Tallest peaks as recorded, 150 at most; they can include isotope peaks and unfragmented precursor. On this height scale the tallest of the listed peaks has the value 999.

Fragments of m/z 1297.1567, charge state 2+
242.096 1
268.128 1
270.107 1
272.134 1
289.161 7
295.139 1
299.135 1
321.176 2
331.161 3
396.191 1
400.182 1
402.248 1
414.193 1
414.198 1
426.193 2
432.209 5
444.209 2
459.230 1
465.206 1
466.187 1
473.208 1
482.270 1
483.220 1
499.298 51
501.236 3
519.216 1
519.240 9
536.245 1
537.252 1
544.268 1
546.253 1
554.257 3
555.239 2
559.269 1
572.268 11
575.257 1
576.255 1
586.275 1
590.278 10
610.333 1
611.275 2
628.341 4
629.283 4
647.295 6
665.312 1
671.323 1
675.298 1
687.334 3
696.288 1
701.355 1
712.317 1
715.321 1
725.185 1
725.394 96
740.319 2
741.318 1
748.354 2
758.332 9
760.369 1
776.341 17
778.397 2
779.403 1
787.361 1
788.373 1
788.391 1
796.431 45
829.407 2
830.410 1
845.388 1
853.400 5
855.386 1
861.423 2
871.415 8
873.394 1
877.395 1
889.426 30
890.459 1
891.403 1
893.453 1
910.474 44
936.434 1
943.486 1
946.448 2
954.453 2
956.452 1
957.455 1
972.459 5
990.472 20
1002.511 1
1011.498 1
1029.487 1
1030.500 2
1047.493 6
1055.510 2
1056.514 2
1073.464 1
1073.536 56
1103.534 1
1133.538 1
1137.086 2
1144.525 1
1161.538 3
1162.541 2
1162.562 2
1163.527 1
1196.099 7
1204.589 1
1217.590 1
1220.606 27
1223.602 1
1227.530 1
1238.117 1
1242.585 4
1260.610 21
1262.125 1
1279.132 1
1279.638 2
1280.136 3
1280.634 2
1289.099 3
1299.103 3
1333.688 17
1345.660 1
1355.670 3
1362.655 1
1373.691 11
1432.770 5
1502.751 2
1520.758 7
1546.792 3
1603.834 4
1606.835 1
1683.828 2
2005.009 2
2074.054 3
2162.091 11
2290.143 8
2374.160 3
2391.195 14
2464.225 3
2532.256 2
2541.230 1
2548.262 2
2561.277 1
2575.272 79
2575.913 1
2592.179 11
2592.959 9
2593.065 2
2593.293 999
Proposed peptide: TTTQSAGEITGNVLFYNAPEPLNR
Reliability: 90%
Modified residues: none | Mass error: +6.5 ppm | Backbone bonds with an ion: 21 of 23 | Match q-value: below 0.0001 | Taxon: Caulobacter vibrioides | Neutral mass: 2592.299 Da | Stretches of unproven order: N23-R24
Assigned peaks:
272.13 → y2-NH3
289.16 → y2
331.16 → internal TTQ
402.25 → y3
414.20 → b4-H2O
432.21 → b4
482.27 → y4-NH3
499.30 → y4
501.24 → b5-H2O
519.24 → b5
572.27 → b6-H2O
590.28 → b6
610.33 → y5-H2O
628.34 → y5
629.28 → b7-H2O
647.30 → b7
725.39 → y6
758.33 → b8-H2O
776.34 → b8
796.43 → y7
871.42 → b9-H2O
889.43 → b9
893.45 → y8-NH3
910.47 → y8
972.46 → b10-H2O
990.47 → b10
1002.51 → y18++
1029.49 → b11-H2O
1047.49 → b11
1073.54 → y9
1133.54 → a12
1161.54 → b12
1162.54 → b12 M+1
1196.10 → y22++
1220.61 → y10
1238.12 → y23-NH3++
1242.59 → b13-H2O
1260.61 → b13
1333.69 → y11
1355.67 → b14-H2O
1373.69 → b14
1432.77 → y12
1502.75 → b15-H2O
1520.76 → b15
1546.79 → y13
1603.83 → y14
1683.83 → b16
2162.09 → y20
2290.14 → y21
2374.16 → y22-NH3
2391.20 → y22
2593.29 → precursor

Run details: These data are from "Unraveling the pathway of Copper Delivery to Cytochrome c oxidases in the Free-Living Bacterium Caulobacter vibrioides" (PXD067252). Species: Caulobacter vibrioides NA1000. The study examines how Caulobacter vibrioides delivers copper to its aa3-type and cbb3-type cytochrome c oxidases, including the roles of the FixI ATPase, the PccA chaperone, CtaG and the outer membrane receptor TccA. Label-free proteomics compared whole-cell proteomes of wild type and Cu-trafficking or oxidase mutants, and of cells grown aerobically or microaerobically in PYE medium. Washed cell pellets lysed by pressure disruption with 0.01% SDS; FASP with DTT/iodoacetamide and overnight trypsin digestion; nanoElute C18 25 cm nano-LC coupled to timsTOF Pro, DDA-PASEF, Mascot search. Conditions of this sample: strain: NA1000; material: whole cells. Proteolysis was carried out with trypsin. The mass spectrometer used for acquisition was timsTOF Pro.